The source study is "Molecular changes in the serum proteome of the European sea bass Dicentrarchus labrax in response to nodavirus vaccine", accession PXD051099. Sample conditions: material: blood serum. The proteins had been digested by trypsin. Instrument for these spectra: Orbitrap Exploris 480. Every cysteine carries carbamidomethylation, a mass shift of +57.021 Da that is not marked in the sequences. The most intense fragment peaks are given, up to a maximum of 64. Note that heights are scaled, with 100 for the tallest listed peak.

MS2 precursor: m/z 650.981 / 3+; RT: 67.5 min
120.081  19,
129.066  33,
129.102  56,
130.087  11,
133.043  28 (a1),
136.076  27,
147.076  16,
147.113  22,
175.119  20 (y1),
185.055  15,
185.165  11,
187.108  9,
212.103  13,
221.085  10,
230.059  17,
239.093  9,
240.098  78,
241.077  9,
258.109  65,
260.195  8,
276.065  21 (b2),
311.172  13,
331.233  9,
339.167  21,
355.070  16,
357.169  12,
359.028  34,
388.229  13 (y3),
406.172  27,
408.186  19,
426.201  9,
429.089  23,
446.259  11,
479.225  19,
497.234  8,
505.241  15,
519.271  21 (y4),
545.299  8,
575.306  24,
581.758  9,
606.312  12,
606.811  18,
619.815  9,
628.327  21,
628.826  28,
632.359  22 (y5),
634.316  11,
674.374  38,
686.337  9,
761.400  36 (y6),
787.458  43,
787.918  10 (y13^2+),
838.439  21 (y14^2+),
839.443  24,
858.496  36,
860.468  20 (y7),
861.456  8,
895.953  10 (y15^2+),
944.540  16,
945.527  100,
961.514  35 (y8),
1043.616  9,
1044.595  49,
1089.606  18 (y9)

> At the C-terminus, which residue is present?
Arginine [R].

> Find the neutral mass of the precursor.
Result 1949.921 Da; calc: (m/z − 1.00728) × 3.

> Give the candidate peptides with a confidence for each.
CDTEDQIKTVELMVNR
Reliability: 99%

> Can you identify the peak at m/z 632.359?
m/z 632.359 is due to y5, that is, the last 5 residues (LMVNR), charge 1+.

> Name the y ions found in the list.
y1, y3, y4, y5, y6, y7, y8, y9, y13, y14 and y15.